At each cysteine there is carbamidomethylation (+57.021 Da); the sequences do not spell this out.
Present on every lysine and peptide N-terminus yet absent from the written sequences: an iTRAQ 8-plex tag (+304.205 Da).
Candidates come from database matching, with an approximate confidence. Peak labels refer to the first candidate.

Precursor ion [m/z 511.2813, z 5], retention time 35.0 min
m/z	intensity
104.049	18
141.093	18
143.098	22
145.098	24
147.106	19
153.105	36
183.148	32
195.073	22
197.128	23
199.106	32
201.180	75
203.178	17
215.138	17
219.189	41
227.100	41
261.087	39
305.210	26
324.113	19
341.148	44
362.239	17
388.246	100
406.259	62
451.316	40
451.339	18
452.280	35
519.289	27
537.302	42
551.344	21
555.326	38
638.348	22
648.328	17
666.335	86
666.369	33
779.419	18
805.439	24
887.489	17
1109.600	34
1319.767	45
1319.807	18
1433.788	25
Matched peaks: 305.210 -> intact tag | 406.259 -> b1+ | 451.316 -> y1+ | 519.289 -> b2-H2O+ | 537.302 -> b2+ | 555.326 -> y6++ | 638.348 -> a3+ | 648.328 -> b3-H2O+ | 666.335 -> b3+ | 779.419 -> b4+ | 887.489 -> y12++ | 1319.767 -> y8+ | 1433.788 -> y9+
Interpretation: TMEINPENPIMEELRK
Assignment confidence: 0.99
Formula: C96[13C]14H186N28[15N]2O34S2
Bonds covered: 8 of 15
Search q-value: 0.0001
Residues the ladder does not order: N5-E7, P9-I10, M11-R15

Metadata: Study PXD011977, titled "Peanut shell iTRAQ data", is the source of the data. The sample comes from Arachis hypogaea. Sample conditions: run type: fraction series; material: shell; extract: high-pH reversed-phase peptide fraction; itraq channels: mixed treatment conditions. For digestion, trypsin was used. Tandem mass spectra were obtained on TripleTOF 5600.